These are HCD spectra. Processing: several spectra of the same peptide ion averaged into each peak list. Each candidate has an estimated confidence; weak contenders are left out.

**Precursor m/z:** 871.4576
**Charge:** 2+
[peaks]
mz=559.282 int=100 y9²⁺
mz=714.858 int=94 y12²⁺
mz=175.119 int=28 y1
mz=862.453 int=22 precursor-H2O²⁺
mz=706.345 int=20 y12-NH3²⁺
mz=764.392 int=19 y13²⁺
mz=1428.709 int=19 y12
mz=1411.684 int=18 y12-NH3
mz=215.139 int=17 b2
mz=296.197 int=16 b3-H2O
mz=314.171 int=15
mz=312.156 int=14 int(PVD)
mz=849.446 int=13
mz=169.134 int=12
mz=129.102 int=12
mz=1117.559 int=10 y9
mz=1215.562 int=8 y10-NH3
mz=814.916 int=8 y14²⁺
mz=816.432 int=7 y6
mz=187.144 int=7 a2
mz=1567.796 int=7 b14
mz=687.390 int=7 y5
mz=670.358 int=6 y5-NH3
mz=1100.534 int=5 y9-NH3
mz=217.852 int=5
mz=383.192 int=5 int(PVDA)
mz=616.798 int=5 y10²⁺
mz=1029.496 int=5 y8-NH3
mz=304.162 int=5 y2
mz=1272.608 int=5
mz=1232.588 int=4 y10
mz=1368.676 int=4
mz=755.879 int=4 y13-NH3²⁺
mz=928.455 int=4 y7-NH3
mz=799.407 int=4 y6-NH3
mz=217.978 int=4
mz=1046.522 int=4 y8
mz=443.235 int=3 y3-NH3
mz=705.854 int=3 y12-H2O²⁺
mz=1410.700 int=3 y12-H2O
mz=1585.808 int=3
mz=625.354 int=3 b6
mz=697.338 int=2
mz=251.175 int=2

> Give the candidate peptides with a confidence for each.
1. ITVPVDATEEQVRER, probability 0.99

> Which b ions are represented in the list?
b2, b6 and b14.

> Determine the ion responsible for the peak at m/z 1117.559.
m/z 1117.559 is labelled y9, which refers to the last 9 residues (ATEEQVRER), charge 1+.

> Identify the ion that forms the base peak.
m/z 559.282 = y9²⁺; the last 9 residues (ATEEQVRER), charge 2+.

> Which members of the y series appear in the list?
y1, y2, y5, y6, y8, y9, y10, y12, y13 and y14.